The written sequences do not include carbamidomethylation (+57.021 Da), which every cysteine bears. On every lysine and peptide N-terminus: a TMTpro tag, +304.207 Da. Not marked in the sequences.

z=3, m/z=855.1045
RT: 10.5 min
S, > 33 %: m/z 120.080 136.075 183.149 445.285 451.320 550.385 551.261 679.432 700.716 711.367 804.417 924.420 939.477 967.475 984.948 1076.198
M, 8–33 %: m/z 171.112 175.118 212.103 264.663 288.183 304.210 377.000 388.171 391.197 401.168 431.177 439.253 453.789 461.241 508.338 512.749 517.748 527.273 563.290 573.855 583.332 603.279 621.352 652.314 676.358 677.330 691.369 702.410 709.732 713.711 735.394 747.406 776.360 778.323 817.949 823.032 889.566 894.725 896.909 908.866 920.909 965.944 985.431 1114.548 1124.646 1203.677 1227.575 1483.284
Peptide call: AANDAGYFNDEMAPIEVK (almost certain)
Monoisotopic mass: 2562.2921 Da; Share of listed intensity explained: 29%; Organism: Homo sapiens; Observed mass: 2562.292 Da; Order not shown by the fragments: A1-D4, A5-G6, N9-A13, P14-I15
Assignments:
m/z 120.08: F immonium
m/z 136.08: Y immonium
m/z 439.25: int. PIEV
m/z 445.29: y5^2
m/z 451.32: y1
m/z 550.39: y2
m/z 676.36: b4
m/z 679.43: y3
m/z 804.42: b6
m/z 889.57: y5
m/z 967.48: b7
m/z 1114.55: b8

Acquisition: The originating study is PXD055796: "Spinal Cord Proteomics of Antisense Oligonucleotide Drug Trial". The sample comes from Homo sapiens. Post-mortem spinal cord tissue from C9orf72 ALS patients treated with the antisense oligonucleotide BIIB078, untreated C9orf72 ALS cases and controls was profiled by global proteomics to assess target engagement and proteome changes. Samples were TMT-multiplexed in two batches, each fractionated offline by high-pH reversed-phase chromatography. The sample: run type: fraction series; material: spinal cord tissue; extract: high-pH reversed-phase peptide fraction; fraction: 60. Enzymatic digestion was performed using trypsin. The spectra come from Orbitrap Astral, and fragmentation was by HCD.